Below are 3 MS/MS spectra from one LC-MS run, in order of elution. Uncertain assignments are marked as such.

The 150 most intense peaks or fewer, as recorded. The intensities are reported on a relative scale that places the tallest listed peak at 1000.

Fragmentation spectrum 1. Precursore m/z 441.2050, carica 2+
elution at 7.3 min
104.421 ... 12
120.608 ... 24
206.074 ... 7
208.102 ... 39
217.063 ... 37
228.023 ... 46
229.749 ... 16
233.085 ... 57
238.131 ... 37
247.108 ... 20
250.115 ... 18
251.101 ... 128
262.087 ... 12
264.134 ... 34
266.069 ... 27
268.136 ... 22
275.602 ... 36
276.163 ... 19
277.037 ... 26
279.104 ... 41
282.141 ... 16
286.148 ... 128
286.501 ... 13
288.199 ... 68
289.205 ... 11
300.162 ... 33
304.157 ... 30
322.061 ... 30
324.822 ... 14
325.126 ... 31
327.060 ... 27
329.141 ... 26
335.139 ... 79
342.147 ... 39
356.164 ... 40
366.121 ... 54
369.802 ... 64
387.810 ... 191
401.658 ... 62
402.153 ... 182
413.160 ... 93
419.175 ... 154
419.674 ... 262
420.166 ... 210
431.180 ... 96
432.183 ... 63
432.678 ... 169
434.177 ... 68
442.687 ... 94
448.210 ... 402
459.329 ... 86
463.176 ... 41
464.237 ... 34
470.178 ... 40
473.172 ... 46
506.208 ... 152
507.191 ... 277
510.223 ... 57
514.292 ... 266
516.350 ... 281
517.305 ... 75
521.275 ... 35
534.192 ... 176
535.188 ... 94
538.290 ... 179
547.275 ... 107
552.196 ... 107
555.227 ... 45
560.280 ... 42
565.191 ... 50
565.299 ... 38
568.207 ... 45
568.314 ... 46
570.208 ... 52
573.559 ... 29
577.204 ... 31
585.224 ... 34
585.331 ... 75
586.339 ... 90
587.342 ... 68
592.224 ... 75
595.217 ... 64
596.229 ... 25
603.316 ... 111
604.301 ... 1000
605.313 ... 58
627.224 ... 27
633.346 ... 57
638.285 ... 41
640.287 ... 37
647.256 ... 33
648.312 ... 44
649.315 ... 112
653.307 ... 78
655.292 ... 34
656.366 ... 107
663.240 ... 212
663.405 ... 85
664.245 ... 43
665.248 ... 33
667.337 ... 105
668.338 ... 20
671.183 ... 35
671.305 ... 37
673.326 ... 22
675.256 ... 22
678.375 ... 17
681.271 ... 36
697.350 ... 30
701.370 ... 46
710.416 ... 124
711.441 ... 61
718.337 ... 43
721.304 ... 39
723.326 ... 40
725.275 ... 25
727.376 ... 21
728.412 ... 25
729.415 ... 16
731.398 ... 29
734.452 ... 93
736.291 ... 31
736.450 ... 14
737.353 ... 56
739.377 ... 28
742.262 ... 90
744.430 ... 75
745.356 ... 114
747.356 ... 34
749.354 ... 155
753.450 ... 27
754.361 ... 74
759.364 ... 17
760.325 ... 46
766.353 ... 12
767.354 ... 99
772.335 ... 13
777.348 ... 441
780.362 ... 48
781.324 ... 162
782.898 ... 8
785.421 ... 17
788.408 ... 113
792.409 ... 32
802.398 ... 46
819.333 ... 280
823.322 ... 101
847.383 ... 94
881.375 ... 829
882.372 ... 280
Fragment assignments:
250.115,a2
335.139,b3
431.180,y4-NH3
448.210,y4
547.275,y5
604.301,y6
749.354,y7-H2O
767.354,y7
Peptide matches:
1) NYGVGTDR: low

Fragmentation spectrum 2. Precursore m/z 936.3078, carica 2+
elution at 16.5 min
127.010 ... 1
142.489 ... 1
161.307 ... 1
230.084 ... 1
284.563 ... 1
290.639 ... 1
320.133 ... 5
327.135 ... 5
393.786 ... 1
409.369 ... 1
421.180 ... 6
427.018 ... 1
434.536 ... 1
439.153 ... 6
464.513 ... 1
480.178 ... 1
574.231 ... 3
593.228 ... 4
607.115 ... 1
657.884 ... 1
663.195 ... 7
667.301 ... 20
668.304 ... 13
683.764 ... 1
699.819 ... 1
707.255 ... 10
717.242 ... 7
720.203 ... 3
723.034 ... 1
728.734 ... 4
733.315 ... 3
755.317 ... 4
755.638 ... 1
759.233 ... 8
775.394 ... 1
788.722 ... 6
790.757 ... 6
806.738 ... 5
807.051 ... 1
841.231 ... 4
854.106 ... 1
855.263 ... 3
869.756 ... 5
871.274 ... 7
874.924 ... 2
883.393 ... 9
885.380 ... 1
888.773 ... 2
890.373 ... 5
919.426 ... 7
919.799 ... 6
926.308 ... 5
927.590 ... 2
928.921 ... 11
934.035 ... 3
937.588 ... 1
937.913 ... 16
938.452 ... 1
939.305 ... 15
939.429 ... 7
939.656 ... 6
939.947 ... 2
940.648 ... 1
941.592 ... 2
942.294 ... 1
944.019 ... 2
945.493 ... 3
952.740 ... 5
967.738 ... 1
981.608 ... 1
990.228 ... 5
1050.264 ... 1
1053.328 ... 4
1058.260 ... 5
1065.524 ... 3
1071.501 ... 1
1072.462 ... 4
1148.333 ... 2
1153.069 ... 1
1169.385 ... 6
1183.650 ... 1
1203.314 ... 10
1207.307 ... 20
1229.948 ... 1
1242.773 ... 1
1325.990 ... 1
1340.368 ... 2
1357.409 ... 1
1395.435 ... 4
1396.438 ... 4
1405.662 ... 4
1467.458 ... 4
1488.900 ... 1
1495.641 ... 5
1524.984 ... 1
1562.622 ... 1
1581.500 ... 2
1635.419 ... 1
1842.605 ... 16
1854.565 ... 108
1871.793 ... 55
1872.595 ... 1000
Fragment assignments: none
Peptide matches: no confident match

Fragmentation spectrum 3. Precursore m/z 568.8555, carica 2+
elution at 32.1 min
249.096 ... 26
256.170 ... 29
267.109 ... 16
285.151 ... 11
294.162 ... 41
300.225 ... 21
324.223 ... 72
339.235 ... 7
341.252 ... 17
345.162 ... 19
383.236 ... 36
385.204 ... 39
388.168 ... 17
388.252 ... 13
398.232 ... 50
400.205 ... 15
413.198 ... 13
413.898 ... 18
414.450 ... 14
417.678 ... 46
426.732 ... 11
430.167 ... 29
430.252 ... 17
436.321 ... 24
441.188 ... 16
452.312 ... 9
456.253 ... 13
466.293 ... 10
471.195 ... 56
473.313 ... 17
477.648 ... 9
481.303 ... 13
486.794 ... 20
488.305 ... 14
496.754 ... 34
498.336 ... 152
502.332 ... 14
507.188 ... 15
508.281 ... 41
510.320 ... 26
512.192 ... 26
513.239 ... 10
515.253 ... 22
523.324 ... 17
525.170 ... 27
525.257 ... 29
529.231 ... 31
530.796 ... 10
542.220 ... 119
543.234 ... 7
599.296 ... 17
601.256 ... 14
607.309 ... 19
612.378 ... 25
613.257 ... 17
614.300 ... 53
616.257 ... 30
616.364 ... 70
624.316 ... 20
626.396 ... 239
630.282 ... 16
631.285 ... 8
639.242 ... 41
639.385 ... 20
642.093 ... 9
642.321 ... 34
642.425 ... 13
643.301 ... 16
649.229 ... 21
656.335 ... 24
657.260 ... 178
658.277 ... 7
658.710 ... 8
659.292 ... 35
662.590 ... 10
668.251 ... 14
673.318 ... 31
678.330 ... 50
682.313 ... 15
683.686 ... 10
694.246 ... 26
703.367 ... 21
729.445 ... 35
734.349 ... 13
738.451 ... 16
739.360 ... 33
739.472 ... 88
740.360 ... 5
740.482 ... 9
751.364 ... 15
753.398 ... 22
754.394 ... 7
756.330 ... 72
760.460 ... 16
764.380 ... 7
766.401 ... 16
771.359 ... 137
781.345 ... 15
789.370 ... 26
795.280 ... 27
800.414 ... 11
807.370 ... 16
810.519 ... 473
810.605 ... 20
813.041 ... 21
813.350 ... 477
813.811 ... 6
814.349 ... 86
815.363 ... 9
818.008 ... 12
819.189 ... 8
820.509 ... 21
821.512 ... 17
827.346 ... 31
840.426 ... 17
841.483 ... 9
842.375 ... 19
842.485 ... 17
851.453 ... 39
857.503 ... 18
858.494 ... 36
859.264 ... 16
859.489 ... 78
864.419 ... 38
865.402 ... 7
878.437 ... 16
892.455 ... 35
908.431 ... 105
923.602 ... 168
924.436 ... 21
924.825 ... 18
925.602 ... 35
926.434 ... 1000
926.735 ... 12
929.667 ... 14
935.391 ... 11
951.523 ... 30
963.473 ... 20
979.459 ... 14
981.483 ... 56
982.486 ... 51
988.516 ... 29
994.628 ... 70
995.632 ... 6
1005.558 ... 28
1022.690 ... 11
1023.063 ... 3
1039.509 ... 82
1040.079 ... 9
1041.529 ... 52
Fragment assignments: none
Peptide matches: unassigned

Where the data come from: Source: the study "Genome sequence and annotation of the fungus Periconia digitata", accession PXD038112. The specimen is from Periconia digitata. Conditions of this sample: strain: Y3 (CNCM I-4278); material: mycelium. Proteins were cut into peptides with trypsin. The experiment used timsTOF Pro as its mass spectrometer.